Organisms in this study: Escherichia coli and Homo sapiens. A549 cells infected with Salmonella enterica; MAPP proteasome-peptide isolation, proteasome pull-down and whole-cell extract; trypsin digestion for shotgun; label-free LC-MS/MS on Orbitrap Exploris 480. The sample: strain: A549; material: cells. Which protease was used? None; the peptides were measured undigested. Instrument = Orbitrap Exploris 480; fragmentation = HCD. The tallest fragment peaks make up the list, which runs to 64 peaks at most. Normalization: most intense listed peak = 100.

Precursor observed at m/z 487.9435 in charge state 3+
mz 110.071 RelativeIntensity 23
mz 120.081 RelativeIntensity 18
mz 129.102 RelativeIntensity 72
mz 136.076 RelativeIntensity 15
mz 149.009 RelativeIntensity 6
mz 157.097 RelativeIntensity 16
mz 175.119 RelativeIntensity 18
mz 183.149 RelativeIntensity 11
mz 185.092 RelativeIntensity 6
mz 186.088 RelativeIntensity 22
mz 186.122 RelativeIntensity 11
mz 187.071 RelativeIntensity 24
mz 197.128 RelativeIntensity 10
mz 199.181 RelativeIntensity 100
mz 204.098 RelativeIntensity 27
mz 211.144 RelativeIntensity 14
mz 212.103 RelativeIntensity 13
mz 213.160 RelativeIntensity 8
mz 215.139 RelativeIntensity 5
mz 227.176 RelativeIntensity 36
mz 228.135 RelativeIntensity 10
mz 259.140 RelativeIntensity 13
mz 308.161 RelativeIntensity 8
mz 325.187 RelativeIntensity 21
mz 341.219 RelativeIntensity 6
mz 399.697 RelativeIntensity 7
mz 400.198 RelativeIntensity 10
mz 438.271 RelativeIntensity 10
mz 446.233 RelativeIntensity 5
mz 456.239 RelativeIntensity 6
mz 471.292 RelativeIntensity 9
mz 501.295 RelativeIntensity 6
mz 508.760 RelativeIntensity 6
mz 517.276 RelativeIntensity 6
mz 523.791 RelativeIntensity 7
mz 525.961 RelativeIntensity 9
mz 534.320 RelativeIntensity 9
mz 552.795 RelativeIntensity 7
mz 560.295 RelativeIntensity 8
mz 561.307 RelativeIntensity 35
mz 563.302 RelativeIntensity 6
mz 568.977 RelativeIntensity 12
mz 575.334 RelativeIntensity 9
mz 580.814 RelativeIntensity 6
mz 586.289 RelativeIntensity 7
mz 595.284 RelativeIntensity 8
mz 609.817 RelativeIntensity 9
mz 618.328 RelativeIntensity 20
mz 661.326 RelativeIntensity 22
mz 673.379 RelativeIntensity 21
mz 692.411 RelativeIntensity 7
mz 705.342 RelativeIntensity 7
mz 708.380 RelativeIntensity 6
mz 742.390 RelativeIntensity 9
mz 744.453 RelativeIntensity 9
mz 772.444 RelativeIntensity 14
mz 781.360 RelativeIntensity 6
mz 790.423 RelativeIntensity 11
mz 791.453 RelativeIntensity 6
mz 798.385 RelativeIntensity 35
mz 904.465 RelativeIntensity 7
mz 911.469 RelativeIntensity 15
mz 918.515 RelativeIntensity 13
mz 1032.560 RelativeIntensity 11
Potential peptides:
* LLNPLLHGSAGGKQG (99%)
Chemical formula: C64H108N20O19; Precursor error: -0.9 ppm; Bond coverage: 9 of 14; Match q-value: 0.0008; From protein: Ribonucleoprotein PTB-binding 1 (RAVER1, Q8IY67); Protein positions: 346-360; Neutral mass: 1460.809 Da; Residues whose order the peaks leave open: G8-S9, G11-K13, Q14-G15
Marked peaks:
H immonium 110.071
internal PL-CO 183.149
y2-H2O 186.088
internal GK 186.122
y2-NH3 187.071
a2 199.181
y2 204.098
internal PL 211.144
internal NP 212.103
b2 227.176
internal LN 228.135
y6++ 259.140
internal LNP 325.187
b3 341.219
y9++ 399.697
b4 438.271
y5 446.233
y10++ 456.239
y6 517.276
y12-NH3++ 552.795
y12++ 561.307
y7-H2O 586.289
y13-NH3++ 609.817
y13++ 618.328
y8 661.326
y9-NH3 781.360
y9 798.385
y10 911.469